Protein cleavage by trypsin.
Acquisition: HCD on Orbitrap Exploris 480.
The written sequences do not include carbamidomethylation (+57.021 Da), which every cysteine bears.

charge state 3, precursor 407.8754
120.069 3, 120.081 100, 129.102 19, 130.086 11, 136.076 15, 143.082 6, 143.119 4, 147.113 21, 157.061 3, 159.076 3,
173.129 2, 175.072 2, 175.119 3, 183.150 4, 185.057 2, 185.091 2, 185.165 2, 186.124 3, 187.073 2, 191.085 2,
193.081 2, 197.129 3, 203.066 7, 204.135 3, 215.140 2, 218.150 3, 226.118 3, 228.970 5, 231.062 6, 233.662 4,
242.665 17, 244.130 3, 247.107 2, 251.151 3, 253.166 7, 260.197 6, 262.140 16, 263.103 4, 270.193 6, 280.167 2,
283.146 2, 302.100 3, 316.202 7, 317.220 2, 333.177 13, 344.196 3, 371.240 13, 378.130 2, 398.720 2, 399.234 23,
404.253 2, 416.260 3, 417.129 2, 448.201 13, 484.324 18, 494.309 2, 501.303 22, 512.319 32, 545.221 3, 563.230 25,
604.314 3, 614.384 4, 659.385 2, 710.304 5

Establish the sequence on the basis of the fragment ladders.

Converting the precursor at m/z 407.8754 (3+) to neutral mass gives 1220.604 Da.

y series, C-terminal residue first, counted from water plus a proton (19.018):
y1 147.113: +128.095 = K
y2 262.140: +115.027 = D
y3 333.177: +71.037 = A
y4 448.201: +115.024 = D
y5 563.230: +115.029 = D
y6 710.304: +147.074 = F
From the last y ion to the whole peptide (MH+): 511.31 = a gap that this step does not resolve

From the N-terminus, the b series, with one proton (1.007) as its origin:
b2 270.193: +269.186 = maybe L/I + R; order not shown
b3 399.234: +129.041 = E
b4 512.319: +113.085 = L/I
b5 659.385: +147.066 = F

Partial sequence: <269.186>ELFDDADK. Each L may be isoleucine.

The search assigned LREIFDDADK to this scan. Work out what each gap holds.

The gap of 269.186 is LR, calculated 269.185.
Its calculated mass is 1220.604 Da, and the precursor gives 1220.604.

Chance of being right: 99%
Matched peaks:
m/z 147.113: y1 +K
m/z 262.140: y2 +D
m/z 333.177: y3 +A
m/z 448.201: y4 +D
m/z 563.230: y5 +D
m/z 710.304: y6 +F
m/z 270.193: b2 +LR
m/z 399.234: b3 +E
m/z 512.319: b4 +I
m/z 659.385: b5 +F
m/z 129.102: y1-H2O
m/z 130.086: y1-NH3
m/z 244.130: y2-H2O
m/z 545.221: y5-H2O
m/z 253.166: b2-NH3
m/z 494.309: b4-H2O
m/z 371.240: a3
m/z 484.324: a4
m/z 159.076: DA-CO internal
m/z 187.073: DA internal
m/z 231.062: DD internal
m/z 263.103: FD internal
m/z 302.100: DDA internal
m/z 378.130: FDD internal
m/z 120.081: immonium F
Another precursor seems to contribute: SDIPSIGK/2 at m/z 408.73, with b2 203.066, y2 204.135, y3 317.220, y4 404.253, y5 501.303, y6 614.384